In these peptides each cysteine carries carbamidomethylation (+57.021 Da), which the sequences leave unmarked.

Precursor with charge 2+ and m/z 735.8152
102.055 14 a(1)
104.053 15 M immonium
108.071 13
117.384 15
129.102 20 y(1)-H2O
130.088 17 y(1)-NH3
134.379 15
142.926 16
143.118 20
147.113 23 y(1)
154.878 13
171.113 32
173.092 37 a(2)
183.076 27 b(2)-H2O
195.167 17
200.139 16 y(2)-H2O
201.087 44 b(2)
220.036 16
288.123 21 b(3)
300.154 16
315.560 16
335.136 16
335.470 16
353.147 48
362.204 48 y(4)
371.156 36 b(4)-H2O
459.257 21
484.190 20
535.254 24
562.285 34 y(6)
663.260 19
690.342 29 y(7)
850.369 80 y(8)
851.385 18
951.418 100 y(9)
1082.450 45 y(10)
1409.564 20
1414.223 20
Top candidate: EASTMTCQAESGAK
Confidence: 99%
Chemical formula: C56H95N17O25S2
Calculated monoisotopic mass: 1469.6126 Da
Explained intensity: 60%
Backbone bonds with an ion: 9 of 13
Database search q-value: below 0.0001
Neutral mass: 1469.616 Da
Residues whose order the peaks leave open: E1-A2, A9-E10, S11-A13

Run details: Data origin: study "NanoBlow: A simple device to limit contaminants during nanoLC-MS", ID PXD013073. The sample material stems from Mus musculus. Peptides were produced with trypsin as the protease. MS2 spectra: HCD, acquired on Q Exactive.